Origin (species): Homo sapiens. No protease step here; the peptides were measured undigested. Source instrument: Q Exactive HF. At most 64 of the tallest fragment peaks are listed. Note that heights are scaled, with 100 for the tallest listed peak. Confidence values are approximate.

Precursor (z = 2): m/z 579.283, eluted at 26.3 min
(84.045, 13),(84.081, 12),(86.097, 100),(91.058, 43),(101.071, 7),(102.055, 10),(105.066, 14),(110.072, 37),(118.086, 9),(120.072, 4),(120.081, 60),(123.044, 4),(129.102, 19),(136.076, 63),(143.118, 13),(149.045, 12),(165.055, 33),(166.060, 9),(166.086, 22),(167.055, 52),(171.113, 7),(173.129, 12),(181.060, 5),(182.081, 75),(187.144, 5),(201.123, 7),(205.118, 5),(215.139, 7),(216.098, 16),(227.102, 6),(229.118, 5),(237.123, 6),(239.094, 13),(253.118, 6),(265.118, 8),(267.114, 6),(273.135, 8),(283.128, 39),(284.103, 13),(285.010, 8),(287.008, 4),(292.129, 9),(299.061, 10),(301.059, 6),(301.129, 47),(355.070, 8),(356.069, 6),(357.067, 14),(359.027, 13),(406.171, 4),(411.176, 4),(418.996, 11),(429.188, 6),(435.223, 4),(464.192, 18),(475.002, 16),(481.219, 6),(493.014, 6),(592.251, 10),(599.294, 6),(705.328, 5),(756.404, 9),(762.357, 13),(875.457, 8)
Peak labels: 84.05 -> immonium Q-NH3, 86.10 -> immonium L/I, 101.07 -> immonium Q, 110.07 -> immonium H, 136.08 -> immonium Y, 143.12 -> internal LG-CO, 171.11 -> internal LG, 182.08 -> y(1), 187.14 -> internal LT-CO, 215.14 -> internal LT, 265.12 -> y(2)-H2O, 273.14 -> a(2), 283.13 -> y(2), 292.13 -> internal YQ, 301.13 -> b(2), 429.19 -> internal HYQ, 435.22 -> y(4)-H2O, 464.19 -> b(3), 592.25 -> b(4), 705.33 -> b(5), 762.36 -> b(6)
First choice: YHYQLGLTY
Conf.: 99%
Mods: none | Elemental formula: C56H76N12O15 | Explained intensity: 48% | Source protein: Superkiller complex protein 3 (SKIC3, Q6PGP7) | Protein positions: 456-464